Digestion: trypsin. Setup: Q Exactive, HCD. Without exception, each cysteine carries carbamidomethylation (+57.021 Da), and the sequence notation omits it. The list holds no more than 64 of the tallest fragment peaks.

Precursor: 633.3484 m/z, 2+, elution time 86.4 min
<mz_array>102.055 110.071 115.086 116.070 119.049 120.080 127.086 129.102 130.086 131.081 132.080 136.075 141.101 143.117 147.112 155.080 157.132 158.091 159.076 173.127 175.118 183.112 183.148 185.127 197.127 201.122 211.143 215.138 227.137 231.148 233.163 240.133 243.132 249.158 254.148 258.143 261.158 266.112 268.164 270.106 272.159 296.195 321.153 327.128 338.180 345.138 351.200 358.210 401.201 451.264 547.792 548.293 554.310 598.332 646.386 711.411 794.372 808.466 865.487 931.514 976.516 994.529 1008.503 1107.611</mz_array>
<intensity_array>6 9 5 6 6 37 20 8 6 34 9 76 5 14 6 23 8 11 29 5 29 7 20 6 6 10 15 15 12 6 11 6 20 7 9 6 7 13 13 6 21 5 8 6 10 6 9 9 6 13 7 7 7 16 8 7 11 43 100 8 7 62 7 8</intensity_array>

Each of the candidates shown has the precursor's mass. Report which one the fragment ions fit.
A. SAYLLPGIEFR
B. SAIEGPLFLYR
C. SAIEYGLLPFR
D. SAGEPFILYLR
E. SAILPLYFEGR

B fits best. Matching b and y ions: 4 for A, 13 for B, 8 for C, 6 for D and 6 for E.

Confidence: secure
Annotation: 175.118 is y1, 338.180 is y2, 451.264 is y3, 598.332 is y4, 711.411 is y5, 808.466 is y6, 865.487 is y7, 994.529 is y8, 1107.611 is y9, 554.310 is y9++, 159.076 is b2, 272.159 is b3, 401.201 is b4, 158.091 is y1-NH3, 321.153 is y2-NH3, 976.516 is y8-H2O, 254.148 is b3-H2O, 131.081 is a2, 127.086 is GP-CO internal, 155.080 is GP internal, 157.132 is AI-CO internal, 183.148 is PL-CO internal, 185.127 is AI internal, 211.143 is PL internal, 215.138 is IE-CO internal, 233.163 is LF-CO internal, 243.132 is IE internal, 261.158 is LF internal, 268.164 is GPL internal, 358.210 is PLF internal, 102.055 is imm(E), 120.080 is imm(F), 136.075 is imm(Y)